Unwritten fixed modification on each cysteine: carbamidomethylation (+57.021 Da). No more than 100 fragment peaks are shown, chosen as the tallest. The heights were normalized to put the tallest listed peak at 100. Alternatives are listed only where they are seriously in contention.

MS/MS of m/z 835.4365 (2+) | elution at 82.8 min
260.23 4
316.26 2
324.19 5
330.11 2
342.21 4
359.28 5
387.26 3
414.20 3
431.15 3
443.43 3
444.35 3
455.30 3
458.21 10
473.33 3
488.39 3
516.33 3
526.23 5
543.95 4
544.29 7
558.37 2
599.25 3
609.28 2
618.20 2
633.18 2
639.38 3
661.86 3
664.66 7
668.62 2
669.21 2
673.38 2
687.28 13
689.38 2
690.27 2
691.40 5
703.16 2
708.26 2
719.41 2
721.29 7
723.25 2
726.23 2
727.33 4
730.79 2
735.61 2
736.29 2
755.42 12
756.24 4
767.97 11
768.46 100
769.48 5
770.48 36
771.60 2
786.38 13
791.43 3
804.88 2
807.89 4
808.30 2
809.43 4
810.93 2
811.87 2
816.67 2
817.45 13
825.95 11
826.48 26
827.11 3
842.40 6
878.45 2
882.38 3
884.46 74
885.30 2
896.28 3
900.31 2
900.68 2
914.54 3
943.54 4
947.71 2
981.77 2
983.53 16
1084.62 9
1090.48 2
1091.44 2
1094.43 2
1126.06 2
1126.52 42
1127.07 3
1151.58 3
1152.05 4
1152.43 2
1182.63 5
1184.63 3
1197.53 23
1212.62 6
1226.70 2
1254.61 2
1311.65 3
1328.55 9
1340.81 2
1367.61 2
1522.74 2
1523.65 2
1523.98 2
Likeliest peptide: (ac)-SSLGAQTVNPNAEVLK
Confidence in the match: 99%
Theoretical neutral mass: 1668.8683 Da
Error: -5.9 ppm
Matched intensity: 52%
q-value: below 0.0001
Protein: T-complex protein 1 subunit zeta (AB1Y20_017140, A0AB34I864)
Residues: 2-17
What each peak is:
* 260.23 = y2
* 342.21 = y3-NH3
* 359.28 = y3
* 387.26 = b4
* 458.21 = b5
* 488.39 = y4
* 673.38 = y6
* 687.28 = b7
* 768.46 = b8-H2O
* 770.48 = y7
* 771.60 = y7 isotope
* 786.38 = b8
* 826.48 = p-H2O++
* 882.38 = b9-H2O
* 884.46 = y8
* 885.30 = y8 isotope
* 900.31 = b9
* 983.53 = y9
* 1084.62 = y10
* 1182.63 = b12
* 1212.62 = y11
* 1311.65 = b13
* 1522.74 = y15-H2O
* 1523.65 = y15-H2O isotope

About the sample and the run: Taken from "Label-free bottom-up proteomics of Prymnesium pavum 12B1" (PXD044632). Taxon: Prymnesium parvum. Conditions of this sample: strain: 12B1; material: lyophilized cell pellet; extract: tryptic peptides (urea/SDS lysate). Protein digestion was performed with trypsin. Fragment spectra were generated by CID and measured on Orbitrap Fusion. Fragment masses are of low resolution, good to about 0.5 m/z.